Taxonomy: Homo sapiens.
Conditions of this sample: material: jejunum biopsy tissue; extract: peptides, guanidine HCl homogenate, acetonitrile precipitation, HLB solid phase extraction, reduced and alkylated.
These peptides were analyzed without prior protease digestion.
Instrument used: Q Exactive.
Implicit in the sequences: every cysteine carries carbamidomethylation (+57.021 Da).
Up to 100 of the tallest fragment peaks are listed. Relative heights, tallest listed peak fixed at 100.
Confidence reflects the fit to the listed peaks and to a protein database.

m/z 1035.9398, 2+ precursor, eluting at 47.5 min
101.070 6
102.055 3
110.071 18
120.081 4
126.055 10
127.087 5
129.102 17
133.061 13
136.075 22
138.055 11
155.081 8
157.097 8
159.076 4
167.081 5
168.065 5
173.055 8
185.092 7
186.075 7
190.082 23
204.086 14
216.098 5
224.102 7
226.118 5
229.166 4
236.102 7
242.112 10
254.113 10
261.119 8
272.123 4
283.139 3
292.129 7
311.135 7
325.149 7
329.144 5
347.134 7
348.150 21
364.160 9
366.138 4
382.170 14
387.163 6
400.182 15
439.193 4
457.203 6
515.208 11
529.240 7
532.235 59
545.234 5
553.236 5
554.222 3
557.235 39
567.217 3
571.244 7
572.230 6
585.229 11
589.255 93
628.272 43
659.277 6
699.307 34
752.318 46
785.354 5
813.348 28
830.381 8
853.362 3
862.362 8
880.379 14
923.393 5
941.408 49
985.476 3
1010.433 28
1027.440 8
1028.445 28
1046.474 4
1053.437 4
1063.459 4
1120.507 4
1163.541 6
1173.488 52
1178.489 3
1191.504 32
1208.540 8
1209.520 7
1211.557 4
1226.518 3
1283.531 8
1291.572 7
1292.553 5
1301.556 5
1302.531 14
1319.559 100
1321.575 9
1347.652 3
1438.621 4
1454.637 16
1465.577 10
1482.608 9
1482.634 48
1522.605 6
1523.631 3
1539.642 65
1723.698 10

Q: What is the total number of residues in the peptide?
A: The peptide is 19 residues long.

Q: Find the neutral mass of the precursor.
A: It is 2069.865 Da, since (m/z − 1.00728) × 2 gives that value.

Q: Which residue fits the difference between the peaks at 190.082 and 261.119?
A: The two peaks differ by 71.037; this matches alanine (A), residue mass 71.037.

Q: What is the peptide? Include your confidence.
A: [Acetyl]-VDYHAANQSYQYGPSSAGN (99%)

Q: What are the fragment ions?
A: 101.07 (imm. Q), 110.07 (imm. H), 127.09 (internal-GP-CO), 133.06 (y1+), 136.08 (imm. Y), 155.08 (internal-GP), 157.10 (internal-PS-CO), 159.08 (internal-SA), 167.08 (internal-PS-H2O), 173.06 (y2-NH3+), 185.09 (internal-PS), 190.08 (y2+), 216.10 (internal-QS), 224.10 (internal-GPS-H2O), 242.11 (internal-GPS), 254.11 (internal-PSS-H2O), 261.12 (y3+), 272.12 (internal-PSS), 292.13 (internal-YQ), 329.14 (internal-GPSS), 348.15 (y4+), 400.18 (internal-PSSAG), 515.21 (y6-NH3+), 529.24 (a4+), 532.24 (y6+), 557.24 (b4+), 571.24 (y7-H2O+), 572.23 (y7-NH3+), 589.26 (y7+), 628.27 (b5+), 699.31 (b6+), 752.32 (y8+), 785.35 (a7+), 813.35 (b7+), 853.36 (b15-H2O++), 862.36 (b15++), 880.38 (y9+), 923.39 (b8-H2O+), 941.41 (b8+), 1010.43 (b9-H2O+), 1027.44 (parent-NH3++), 1028.45 (b9+), 1173.49 (b10-H2O+), 1191.50 (b10+), 1291.57 (a11+), 1301.56 (b11-H2O+), 1302.53 (b11-NH3+), 1319.56 (b11+), 1454.64 (a12+), 1482.63 (b12+), 1522.61 (b13-NH3+), 1539.64 (b13+)

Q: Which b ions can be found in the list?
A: b4, b5, b6, b7, b8, b9, b10, b11, b12, b13 and b15.

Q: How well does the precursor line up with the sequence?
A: Expected m/z 1035.9430; deviation -3.1 ppm.